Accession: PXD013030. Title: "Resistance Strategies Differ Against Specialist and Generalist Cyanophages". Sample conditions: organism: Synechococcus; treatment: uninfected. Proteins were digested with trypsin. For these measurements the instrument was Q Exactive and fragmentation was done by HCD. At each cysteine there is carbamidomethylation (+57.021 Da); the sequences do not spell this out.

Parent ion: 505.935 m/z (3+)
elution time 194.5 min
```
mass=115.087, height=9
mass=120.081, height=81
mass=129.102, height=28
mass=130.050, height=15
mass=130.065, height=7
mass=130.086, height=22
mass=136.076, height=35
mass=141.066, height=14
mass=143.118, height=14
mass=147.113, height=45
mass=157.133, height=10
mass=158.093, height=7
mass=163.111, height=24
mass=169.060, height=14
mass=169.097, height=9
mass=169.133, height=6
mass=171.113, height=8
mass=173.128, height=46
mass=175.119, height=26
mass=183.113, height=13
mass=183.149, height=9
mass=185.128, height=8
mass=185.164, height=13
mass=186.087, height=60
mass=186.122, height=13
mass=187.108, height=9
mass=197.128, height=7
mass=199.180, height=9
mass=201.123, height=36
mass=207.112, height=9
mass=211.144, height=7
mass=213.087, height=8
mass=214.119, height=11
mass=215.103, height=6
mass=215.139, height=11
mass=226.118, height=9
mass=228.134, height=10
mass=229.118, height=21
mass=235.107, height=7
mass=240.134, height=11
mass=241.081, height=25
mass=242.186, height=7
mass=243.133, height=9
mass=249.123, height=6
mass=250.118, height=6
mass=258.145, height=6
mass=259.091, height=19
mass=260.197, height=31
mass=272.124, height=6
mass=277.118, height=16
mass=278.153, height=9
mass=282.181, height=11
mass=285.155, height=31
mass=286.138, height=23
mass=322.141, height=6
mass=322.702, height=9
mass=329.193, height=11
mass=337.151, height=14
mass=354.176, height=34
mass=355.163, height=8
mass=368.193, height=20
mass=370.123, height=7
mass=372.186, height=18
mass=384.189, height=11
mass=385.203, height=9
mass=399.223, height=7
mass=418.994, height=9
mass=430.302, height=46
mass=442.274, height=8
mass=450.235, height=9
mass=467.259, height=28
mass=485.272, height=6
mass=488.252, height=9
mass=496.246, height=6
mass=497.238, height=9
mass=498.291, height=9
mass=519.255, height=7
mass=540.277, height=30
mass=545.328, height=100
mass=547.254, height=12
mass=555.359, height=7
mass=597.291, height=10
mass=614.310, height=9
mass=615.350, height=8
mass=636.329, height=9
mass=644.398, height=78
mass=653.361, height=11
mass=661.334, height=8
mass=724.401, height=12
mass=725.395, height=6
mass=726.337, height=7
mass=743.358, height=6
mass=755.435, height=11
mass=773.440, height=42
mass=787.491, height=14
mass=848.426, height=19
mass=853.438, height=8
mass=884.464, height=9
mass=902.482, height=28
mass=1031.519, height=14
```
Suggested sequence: ANVSIEEEVDGLIK
Conf.: 0.99
PTMs: none
Intensity explained: 59%
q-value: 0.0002
Precursor neutral mass: 1514.783 Da
Peak assignments:
ion	m/z
y5	545.33
y6	644.40
b2	186.09
SI-CO internal	173.13
y4	430.30
y1	147.11
y7	773.44
SI internal	201.12
b4-H2O	354.18
b3	285.16
y2	260.20
y8	902.48
y1-H2O	129.10
b5-H2O	467.26
EE-H2O internal	241.08
DGL internal	286.14
y1-NH3	130.09
EV internal	229.12
EE internal	259.09
b4	372.19
GL-CO internal	143.12
y9	1031.52
b2-NH3	169.06
SI-H2O internal	183.11
NV-CO internal	186.12
NV internal	214.12
y7-H2O	755.44
IE-CO internal	215.14
b6-NH3	597.29
VS internal	187.11
y6++	322.70
VS-H2O internal	169.10
y8-H2O	884.46
b6	614.31
IE internal	243.13
GL internal	171.11
b4-NH3	355.16
a2	158.09
DGLI internal	399.22
b7-NH3	726.34
y2-H2O	242.19
VD internal	215.10
b5	485.27
VDG internal	272.12
b7	743.36